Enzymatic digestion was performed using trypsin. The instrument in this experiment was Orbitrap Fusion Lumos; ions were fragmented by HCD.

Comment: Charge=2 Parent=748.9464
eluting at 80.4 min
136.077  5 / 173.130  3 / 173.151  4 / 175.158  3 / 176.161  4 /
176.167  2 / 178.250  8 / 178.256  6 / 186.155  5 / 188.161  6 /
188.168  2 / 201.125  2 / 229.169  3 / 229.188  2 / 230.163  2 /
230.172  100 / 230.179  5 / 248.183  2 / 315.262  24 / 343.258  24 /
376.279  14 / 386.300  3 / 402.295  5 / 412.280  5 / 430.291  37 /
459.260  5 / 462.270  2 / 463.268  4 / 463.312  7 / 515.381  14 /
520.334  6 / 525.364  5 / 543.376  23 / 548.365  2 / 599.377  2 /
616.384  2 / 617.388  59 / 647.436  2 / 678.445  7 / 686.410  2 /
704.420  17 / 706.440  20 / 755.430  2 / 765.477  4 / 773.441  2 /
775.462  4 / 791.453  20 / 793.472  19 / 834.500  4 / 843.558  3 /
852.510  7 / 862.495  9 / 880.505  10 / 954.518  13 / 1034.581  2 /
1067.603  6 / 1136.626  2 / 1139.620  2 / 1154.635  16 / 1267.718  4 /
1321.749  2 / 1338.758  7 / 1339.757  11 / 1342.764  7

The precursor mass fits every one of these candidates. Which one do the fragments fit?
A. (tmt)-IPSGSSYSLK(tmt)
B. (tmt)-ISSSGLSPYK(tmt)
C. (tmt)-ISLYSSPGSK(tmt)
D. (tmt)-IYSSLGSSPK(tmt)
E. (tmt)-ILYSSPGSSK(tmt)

Best fit: C
b and y ions with a match: 3 for A, 5 for B, 16 for C, 5 for D and 9 for E.

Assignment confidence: very high
Annotated peaks: immonium Y 136.08, internal-SL-CO 173.13, internal-SL 201.13, tag ion 230.17, a1 315.26, b1 343.26, y1 376.28, a2 402.30, b2-H2O 412.28, b2 430.29, y2 463.31, a3 515.38, y3 520.33, b3-H2O 525.36, b3 543.38, y4-H2O 599.38, y4 617.39, a4 678.45, y5-H2O 686.41, y5 704.42, b4 706.44, a5 765.48, y6-H2O 773.44, b5-H2O 775.46, y6 791.45, b5 793.47, a6 852.51, b6-H2O 862.50, b6 880.51, y7 954.52, b8 1034.58, y8 1067.60, y9-H2O 1136.63, y9 1154.64